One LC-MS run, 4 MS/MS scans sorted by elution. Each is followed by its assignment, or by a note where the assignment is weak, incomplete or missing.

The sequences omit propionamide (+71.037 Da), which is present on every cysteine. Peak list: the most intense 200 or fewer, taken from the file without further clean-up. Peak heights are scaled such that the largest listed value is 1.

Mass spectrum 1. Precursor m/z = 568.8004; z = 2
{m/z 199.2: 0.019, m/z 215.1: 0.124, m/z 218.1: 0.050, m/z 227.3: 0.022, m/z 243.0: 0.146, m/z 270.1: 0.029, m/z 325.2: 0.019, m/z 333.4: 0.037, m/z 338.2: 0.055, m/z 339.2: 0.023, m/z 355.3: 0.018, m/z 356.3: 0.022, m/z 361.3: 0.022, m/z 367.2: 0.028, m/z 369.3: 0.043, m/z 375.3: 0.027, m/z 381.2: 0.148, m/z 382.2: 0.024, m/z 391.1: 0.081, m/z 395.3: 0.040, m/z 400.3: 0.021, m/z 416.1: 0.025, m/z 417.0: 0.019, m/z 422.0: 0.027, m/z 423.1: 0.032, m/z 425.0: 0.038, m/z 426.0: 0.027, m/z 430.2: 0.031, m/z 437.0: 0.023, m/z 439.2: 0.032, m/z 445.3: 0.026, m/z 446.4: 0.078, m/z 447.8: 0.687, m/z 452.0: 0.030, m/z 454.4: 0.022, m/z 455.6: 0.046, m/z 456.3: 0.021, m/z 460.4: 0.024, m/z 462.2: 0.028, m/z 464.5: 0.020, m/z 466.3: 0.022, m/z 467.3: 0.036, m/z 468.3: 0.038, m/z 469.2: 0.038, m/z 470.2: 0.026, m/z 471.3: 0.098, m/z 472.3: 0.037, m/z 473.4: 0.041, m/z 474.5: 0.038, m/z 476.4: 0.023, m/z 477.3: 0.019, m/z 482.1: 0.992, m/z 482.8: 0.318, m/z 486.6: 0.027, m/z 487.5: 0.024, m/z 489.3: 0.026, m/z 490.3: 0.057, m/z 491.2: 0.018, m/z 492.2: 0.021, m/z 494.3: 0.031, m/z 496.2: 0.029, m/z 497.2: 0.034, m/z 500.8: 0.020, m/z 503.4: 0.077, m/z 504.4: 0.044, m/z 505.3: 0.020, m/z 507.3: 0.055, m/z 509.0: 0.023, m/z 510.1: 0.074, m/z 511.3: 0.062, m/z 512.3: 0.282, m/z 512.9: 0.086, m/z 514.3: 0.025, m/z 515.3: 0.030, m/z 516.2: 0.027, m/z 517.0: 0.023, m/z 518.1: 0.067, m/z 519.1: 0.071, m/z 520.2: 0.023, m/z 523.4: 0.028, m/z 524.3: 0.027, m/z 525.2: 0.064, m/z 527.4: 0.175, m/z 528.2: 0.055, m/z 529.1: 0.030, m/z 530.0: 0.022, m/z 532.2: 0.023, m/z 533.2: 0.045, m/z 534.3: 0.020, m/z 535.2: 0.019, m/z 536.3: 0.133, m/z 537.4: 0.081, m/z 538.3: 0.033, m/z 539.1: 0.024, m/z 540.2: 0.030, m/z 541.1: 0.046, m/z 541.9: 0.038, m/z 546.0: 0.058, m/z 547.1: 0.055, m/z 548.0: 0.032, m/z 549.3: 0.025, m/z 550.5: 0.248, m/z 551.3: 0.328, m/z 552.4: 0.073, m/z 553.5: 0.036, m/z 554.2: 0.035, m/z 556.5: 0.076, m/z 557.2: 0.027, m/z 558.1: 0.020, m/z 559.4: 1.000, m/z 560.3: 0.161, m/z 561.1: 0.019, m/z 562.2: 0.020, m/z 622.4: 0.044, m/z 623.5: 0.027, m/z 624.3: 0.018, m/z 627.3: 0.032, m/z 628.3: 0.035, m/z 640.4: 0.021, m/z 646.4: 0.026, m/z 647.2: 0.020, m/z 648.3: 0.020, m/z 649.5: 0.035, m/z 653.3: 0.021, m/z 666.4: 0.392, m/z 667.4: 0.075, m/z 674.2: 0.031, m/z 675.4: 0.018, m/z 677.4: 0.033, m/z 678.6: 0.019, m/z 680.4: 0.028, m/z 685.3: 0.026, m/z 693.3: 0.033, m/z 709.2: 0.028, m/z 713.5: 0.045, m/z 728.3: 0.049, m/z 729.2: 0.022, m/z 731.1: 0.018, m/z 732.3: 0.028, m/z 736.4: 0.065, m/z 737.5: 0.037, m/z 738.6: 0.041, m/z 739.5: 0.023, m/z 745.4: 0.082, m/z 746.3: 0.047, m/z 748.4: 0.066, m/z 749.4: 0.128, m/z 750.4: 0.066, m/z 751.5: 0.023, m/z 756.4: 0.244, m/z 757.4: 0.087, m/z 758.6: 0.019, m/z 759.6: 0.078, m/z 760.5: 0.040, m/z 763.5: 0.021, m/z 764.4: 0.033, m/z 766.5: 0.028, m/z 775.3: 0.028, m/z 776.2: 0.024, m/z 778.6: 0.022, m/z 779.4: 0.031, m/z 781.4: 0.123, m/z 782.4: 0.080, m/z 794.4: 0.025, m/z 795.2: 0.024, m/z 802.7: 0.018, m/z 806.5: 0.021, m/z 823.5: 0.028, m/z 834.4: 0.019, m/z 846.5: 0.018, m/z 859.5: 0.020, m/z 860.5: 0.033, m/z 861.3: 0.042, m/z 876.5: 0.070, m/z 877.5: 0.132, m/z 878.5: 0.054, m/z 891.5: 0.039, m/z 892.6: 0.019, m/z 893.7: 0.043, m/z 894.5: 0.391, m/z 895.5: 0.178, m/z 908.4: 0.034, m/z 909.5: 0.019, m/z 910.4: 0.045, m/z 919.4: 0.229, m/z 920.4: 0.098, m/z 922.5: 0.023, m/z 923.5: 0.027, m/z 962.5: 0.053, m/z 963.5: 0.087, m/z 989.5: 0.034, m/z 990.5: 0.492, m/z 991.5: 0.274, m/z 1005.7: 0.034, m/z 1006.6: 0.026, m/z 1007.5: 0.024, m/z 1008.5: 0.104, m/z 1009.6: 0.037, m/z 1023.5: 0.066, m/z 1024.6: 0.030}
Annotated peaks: -
Ranked matches: none found

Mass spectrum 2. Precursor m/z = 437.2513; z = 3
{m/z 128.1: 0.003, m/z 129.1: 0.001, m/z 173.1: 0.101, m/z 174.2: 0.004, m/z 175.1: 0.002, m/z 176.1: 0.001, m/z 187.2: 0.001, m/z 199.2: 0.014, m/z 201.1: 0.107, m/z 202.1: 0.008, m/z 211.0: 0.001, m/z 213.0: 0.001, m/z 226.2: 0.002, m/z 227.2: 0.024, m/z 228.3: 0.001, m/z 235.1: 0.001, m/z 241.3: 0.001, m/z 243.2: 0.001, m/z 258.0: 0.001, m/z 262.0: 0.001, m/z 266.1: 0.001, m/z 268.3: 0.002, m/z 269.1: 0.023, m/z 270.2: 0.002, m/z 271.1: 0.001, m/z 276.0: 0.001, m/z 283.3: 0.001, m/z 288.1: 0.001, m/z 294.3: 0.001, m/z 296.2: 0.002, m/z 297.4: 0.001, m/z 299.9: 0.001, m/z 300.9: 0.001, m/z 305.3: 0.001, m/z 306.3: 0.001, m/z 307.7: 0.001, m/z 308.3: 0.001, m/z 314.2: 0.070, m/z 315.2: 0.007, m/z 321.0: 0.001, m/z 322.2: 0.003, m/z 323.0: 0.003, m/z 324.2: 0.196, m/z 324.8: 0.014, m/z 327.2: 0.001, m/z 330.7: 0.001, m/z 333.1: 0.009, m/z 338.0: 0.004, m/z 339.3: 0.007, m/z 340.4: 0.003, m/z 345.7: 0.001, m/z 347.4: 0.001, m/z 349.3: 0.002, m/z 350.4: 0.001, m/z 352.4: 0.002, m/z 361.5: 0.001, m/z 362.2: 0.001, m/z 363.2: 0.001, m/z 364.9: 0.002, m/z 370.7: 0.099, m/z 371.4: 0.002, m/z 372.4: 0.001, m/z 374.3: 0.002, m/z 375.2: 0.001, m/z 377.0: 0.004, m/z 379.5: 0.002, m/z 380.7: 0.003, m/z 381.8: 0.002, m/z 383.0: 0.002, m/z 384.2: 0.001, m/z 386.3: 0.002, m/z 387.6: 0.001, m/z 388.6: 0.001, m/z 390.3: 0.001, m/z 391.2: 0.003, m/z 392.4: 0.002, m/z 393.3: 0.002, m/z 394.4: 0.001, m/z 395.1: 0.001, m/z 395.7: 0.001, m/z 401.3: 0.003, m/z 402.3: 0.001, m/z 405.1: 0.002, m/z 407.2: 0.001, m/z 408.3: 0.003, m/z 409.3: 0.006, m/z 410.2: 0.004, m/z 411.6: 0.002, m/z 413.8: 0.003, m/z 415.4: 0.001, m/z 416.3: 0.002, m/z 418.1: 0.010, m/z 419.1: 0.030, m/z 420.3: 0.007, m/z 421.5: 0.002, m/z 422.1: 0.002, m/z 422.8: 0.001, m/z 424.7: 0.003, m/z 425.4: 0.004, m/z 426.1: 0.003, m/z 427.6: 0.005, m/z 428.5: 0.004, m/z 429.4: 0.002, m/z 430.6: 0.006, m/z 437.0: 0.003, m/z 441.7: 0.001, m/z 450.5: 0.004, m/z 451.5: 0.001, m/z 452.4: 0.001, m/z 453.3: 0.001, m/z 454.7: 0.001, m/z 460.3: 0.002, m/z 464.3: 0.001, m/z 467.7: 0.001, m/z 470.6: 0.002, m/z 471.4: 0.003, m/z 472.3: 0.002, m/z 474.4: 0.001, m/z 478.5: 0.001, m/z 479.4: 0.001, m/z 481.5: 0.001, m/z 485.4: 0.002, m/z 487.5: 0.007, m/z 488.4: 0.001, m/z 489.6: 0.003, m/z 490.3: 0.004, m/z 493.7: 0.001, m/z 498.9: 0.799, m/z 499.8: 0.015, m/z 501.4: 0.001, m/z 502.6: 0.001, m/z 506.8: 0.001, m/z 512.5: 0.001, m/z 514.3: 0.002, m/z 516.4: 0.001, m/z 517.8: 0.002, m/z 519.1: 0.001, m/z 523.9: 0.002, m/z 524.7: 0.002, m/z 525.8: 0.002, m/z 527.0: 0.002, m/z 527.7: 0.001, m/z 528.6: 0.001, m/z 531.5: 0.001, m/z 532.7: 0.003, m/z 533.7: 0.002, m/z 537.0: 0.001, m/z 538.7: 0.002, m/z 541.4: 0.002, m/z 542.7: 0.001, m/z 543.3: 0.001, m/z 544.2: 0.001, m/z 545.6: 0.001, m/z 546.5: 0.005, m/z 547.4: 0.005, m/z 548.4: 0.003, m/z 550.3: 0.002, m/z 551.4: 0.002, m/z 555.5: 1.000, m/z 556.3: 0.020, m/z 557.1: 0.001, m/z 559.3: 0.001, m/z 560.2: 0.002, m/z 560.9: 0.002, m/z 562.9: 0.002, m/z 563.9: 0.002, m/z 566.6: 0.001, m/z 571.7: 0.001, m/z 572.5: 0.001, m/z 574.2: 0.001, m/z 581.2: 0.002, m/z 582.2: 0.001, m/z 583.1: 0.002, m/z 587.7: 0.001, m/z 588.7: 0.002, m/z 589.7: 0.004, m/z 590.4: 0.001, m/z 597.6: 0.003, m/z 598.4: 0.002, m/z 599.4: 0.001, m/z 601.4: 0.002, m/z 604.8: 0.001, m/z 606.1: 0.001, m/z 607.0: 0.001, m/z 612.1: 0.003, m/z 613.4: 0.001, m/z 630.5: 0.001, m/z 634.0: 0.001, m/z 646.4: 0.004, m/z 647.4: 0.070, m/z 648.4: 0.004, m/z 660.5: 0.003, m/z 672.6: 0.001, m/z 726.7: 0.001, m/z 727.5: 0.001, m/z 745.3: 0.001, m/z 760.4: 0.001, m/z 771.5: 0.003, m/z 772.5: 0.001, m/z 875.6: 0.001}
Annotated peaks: y8²⁺ (498.9), y9²⁺ +I (555.5), y9³⁺ (370.7), b2 +SI (201.1), b3 +I (314.2), a2 (173.1)
Ranked matches:
* SIIPQFHLQAR (60%)

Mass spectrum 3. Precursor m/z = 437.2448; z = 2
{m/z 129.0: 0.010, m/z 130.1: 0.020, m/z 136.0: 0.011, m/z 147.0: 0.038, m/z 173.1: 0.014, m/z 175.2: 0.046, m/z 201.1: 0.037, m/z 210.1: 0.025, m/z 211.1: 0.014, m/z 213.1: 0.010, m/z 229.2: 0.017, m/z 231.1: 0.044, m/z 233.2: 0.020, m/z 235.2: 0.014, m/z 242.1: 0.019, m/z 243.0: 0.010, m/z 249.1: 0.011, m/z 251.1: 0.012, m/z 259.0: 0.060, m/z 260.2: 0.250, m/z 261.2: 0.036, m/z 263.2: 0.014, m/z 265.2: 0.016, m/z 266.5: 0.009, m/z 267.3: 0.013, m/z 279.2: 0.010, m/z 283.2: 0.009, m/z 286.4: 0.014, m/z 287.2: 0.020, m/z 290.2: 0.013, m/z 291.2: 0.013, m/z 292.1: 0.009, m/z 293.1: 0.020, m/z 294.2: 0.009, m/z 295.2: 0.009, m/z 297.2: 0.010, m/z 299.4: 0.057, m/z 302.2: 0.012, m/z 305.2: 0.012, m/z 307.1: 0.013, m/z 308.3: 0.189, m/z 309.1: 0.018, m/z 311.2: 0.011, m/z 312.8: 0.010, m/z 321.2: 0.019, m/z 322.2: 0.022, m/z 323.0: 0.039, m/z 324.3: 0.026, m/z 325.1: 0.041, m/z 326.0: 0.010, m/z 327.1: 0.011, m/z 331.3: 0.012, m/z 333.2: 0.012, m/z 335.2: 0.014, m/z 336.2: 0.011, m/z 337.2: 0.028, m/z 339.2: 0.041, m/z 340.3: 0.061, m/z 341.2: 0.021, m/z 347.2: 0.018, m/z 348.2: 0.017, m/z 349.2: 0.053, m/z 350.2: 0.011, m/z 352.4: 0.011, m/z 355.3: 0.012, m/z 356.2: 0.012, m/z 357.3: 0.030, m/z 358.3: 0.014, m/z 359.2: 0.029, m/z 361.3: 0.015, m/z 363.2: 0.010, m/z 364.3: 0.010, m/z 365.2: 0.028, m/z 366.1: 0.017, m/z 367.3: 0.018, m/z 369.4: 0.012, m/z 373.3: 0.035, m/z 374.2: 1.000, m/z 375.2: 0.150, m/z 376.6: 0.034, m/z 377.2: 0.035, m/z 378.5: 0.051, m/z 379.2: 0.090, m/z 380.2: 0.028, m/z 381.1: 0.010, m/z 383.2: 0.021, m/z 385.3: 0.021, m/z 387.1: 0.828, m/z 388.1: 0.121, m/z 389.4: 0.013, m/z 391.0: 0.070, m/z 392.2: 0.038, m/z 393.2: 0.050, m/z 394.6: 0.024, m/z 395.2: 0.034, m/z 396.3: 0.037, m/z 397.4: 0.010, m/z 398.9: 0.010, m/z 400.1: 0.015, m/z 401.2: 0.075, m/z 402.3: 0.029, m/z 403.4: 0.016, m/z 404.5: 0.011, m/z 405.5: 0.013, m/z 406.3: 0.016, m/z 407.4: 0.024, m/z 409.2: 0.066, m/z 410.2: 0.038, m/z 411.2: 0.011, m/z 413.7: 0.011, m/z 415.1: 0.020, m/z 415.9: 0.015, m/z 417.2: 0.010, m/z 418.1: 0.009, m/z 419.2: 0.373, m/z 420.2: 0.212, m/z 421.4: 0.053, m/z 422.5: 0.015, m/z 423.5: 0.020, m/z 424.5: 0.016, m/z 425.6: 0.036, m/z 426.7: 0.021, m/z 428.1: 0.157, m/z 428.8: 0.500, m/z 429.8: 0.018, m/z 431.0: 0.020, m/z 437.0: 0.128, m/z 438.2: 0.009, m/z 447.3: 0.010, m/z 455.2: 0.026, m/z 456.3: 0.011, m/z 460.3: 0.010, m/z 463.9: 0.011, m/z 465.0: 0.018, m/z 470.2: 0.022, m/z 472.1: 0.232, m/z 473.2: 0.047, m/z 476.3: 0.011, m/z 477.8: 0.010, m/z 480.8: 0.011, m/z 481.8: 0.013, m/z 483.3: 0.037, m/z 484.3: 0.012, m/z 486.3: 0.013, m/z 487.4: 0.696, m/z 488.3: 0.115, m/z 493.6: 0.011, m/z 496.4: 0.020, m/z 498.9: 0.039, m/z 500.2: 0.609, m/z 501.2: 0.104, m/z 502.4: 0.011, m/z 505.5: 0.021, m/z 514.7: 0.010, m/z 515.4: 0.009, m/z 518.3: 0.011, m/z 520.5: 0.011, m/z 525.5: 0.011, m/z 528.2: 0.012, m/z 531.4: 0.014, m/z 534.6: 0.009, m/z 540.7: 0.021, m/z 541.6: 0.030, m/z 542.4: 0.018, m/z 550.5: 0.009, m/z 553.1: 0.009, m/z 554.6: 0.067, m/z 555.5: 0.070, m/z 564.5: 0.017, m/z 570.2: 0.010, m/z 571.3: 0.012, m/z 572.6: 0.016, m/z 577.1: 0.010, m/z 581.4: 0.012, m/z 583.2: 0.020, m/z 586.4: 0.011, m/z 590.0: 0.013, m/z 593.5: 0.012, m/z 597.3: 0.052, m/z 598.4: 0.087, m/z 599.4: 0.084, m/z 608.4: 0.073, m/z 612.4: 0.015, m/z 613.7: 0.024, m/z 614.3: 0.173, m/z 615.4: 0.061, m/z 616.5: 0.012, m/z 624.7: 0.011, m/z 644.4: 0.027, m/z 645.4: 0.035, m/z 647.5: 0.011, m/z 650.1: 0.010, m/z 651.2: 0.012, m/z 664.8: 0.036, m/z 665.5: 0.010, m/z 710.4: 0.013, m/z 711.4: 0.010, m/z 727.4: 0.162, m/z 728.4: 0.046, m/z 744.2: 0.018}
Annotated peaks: y2 +IK (260.2), y3 +N (374.2), y4 +I (487.4), y5²⁺ +Q (308.3), b2 +(pyro)-QF (259.0), b3 +Q (387.1), b4 +I (500.2), b5 +N (614.3), b6 +I (727.4), y5-NH3 (598.4), a2 (231.1), a3 (359.2), prec-H2O²⁺ (428.1), y3 isotope (375.2), b3 isotope (388.1), y4 isotope (488.3), b4 isotope (501.2), b6 isotope (728.4)
Ranked matches:
* (pyro)-QFQINIK (85%)
Formula: C41H64N10O11; Bond coverage: 5 of 6; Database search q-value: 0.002

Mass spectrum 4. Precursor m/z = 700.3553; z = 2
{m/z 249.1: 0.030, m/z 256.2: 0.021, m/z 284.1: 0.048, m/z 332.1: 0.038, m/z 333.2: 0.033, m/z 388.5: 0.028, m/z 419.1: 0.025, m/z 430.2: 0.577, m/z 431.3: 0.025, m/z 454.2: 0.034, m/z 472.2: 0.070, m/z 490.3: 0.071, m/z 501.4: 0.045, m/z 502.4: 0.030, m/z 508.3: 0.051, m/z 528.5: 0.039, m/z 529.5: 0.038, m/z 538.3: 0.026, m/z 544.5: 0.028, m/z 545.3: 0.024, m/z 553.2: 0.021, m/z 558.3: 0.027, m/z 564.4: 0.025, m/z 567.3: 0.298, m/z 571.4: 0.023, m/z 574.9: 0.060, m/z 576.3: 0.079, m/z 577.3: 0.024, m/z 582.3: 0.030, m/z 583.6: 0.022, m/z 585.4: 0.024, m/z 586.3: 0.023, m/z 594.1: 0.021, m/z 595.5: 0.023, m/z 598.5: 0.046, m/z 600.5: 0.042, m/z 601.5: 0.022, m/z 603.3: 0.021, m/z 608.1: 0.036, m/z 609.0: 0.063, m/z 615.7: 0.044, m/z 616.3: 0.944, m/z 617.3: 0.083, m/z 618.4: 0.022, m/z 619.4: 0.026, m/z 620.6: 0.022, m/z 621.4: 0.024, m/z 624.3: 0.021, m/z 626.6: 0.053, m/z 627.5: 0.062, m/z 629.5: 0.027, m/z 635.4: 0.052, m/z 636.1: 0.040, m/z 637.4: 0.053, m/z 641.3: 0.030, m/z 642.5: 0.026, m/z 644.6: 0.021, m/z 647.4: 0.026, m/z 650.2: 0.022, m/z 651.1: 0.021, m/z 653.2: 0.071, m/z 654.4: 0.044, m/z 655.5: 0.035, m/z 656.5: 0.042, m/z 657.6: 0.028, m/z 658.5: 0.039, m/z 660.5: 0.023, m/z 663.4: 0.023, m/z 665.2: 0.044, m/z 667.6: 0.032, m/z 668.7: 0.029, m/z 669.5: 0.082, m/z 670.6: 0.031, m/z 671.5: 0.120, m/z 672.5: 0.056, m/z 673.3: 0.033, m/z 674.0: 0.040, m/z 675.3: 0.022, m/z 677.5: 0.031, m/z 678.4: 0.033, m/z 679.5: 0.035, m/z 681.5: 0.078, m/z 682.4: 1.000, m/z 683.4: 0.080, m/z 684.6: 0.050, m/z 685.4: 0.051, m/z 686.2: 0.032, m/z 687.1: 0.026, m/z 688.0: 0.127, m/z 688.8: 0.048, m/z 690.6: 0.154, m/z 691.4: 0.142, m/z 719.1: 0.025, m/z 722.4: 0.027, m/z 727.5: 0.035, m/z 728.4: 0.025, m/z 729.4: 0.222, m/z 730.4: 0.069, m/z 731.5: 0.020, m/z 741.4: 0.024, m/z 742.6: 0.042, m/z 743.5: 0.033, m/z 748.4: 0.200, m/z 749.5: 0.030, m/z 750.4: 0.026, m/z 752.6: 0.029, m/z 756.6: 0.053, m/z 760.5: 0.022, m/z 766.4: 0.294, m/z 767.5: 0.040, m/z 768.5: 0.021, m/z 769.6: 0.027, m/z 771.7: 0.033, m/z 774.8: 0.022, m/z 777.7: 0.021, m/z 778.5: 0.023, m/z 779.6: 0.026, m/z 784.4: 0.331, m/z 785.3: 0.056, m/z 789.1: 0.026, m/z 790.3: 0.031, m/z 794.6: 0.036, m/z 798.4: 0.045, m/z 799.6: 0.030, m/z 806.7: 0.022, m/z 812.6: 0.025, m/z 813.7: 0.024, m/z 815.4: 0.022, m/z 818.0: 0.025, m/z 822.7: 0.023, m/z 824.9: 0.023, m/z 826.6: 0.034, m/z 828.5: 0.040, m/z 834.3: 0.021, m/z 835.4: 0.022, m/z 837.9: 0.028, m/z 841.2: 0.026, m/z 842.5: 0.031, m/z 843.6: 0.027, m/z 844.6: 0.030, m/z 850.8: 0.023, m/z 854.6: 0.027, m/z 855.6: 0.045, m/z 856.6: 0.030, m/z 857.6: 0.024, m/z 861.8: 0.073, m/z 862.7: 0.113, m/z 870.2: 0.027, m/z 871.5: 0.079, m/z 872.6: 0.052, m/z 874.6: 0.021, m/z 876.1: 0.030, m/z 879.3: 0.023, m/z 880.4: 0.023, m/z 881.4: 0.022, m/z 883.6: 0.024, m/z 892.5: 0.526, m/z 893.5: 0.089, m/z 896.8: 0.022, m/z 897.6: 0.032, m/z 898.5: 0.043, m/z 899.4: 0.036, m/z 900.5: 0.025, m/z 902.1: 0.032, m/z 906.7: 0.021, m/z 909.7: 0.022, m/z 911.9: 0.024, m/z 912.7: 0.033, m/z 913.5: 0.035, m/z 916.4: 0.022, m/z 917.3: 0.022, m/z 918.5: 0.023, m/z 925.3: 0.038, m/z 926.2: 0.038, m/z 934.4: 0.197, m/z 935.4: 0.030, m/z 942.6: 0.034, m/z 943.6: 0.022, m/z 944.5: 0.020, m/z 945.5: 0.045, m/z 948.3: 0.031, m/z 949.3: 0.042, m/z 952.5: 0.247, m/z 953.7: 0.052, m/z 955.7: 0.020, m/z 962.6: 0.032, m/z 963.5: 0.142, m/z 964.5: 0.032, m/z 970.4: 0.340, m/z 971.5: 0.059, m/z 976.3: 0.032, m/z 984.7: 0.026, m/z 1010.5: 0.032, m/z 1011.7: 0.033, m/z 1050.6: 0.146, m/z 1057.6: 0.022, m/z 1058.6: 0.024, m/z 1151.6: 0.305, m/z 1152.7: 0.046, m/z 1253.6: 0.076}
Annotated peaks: -
Ranked matches: unknown

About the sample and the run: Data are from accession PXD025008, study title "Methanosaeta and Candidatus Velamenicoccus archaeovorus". Peptides were produced with trypsin as the protease. MS instrument: LTQ Orbitrap Velos | fragmentation: CID. MS2 resolution: low (0.5 m/z tolerance).